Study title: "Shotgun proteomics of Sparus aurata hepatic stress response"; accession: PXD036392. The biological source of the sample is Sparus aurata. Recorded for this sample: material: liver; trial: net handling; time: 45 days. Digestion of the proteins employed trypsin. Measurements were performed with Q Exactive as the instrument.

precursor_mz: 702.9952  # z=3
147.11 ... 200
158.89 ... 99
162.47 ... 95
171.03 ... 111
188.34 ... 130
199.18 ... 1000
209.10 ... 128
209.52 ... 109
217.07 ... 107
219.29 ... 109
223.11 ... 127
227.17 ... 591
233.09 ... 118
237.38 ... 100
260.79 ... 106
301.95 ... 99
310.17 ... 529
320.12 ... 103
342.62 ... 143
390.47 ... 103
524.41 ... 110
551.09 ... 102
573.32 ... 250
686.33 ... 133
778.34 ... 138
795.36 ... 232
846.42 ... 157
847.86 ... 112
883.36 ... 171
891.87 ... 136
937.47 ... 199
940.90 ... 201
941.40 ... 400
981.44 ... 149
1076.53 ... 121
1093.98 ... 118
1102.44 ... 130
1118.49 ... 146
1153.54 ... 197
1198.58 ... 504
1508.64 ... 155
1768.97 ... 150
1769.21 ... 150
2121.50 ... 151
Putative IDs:
#1 IIVSADESSSHWQQNDYK | 90%
Mods: none | Calculated mass: 2105.9654 Da | Cleavages seen: 6 of 17 | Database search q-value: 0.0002 | Source protein: Sulfite oxidase, mitochondrial (SUOX, A0A671Y9Y1) | Residues: 397-414 | Protein's organism: Sparus aurata
Ion assignments: 147.11 (y(1)), 199.18 (a(2)), 227.17 (b(2)), 310.17 (y(2)), 778.34 (y(6)-NH3), 795.36 (y(6)), 940.90 (y(16)^2+), 941.40 (y(16)^2+ 13C), 981.44 (y(7)), 1508.64 (y(12))